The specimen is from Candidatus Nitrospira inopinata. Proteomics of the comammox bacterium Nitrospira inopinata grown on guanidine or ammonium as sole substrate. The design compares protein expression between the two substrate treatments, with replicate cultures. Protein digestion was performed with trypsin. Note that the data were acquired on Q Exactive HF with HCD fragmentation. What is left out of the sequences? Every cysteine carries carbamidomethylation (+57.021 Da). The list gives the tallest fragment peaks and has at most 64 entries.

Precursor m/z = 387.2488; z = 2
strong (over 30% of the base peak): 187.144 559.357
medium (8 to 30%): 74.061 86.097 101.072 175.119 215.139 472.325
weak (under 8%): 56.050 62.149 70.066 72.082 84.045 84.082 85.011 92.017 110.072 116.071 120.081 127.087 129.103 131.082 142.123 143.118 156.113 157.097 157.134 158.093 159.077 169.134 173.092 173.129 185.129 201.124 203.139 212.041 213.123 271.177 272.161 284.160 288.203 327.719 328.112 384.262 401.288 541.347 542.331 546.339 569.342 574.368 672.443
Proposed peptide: TLSALLR - very high
Chemical formula: C34H64N10O10 | Calculated monoisotopic mass: 772.4807 Da | Error: +3.0 ppm | Bond coverage: 6 of 6 | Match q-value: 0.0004 | Taxon: Candidatus Nitrospira | Order not fixed by the main ion series: none
Peak identities: 175.119 y1+; 288.203 y2+; 401.288 y3+; 472.325 y4+; 559.357 y5+; 672.443 y6+; 215.139 b2+; 158.093 y1-NH3+; 271.177 y2-NH3+; 384.262 y3-NH3+; 541.347 y5-H2O+; 542.331 y5-NH3+; 327.719 y6-H2O++; 284.160 b3-H2O+; 74.061 a1+; 187.144 a2+; 131.082 int SA-CO; 157.134 int AL-CO; 159.077 int SA; 173.129 int LS-CO; 185.129 int AL; 201.124 int LS; 272.161 int LSA; 86.097 immonium L/I